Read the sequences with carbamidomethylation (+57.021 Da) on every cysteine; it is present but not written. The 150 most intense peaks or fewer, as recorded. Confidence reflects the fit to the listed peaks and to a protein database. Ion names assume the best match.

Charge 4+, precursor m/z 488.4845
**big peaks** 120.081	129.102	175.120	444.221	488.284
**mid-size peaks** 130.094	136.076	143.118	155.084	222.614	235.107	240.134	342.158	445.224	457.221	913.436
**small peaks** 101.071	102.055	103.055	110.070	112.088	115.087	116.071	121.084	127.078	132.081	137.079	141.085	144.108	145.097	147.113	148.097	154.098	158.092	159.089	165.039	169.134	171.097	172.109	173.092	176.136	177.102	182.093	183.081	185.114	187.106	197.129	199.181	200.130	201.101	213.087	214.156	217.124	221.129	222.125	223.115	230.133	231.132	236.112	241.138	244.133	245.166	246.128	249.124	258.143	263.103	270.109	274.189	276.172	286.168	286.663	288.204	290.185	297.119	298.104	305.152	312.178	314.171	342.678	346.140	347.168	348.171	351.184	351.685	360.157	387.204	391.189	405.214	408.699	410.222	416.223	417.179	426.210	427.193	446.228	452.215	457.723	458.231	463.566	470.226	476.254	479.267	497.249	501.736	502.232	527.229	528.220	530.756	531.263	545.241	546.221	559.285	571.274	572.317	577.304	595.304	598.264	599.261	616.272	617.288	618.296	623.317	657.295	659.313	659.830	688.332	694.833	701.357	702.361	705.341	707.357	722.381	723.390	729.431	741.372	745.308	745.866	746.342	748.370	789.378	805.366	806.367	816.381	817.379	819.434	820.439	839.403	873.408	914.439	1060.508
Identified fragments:
175.12	y(1)
347.17	y(3)
444.22	y(4)
222.61	y(4)²⁺
572.32	y(5)
286.66	y(5)²⁺
701.36	y(6)
351.18	y(6)²⁺
816.38	y(7)
408.70	y(7)²⁺
913.44	y(8)
457.22	y(8)²⁺
305.15	y(8)³⁺
1060.51	y(9)
530.76	y(9)²⁺
694.83	y(12)²⁺
463.57	y(12)³⁺
497.25	y(13)³⁺
158.09	y(1)-NH3
426.21	y(4)-H2O
427.19	y(4)-NH3
182.09	b(2)-H2O
297.12	b(3)-H2O
298.10	b(3)-NH3
545.24	b(5)-H2O
546.22	b(5)-NH3
616.27	b(6)-H2O
745.31	b(7)-H2O
873.41	b(8)-H2O
101.07	a(1)
172.11	a(2)
270.11	PGD internal
360.16	FPD internal
387.20	EKF-H2O internal
405.21	EKF internal
470.23	PDEK internal
476.25	AEKF internal
102.06	imm E
112.09	imm R-NH3
120.08	imm F
121.08	imm F+i
223.12	y(4)²⁺+i
348.17	y(3)+i
351.69	y(6)²⁺+i
445.22	y(4)+i
446.23	y(4)+2i
457.72	y(8)²⁺+i
702.36	y(6)+i
817.38	y(7)+i
914.44	y(8)+i
Ranked matches: {"QADFTAEKFPDEKPGDR": "secure"}
Chemical formula: C85H127N23O30; Calculated monoisotopic mass: 1949.9119 Da; Intensity explained: 40%; Backbone bonds with an ion: 10 of 16; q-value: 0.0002; Protein: Intracellular hyaluronan-binding protein 4 (HABP4, Q5JVS0); Location: 159-175; Taxon: Homo sapiens; Residues whose order the peaks leave open: Q1-F4, A6-K8, G15-D16

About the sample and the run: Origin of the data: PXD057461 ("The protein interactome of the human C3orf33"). The sample was sourced from Homo sapiens. The study maps the protein interaction partners of the poorly characterised human protein C3orf33. U2OS cells stably expressing C3orf33 with an N-terminal or C-terminal 3xFlag tag were used for anti-Flag affinity purification followed by mass spectrometry. The sample: strain: U2OS; material: cells; genotype: stable expression of 3xFlag-tagged C3orf33; treatment: anti-Flag affinity purification; medium: DMEM high glucose with 10% FBS; extract: anti-Flag bead eluate (3xFlag peptide competition). The digestion used trypsin. Instrument = Q Exactive.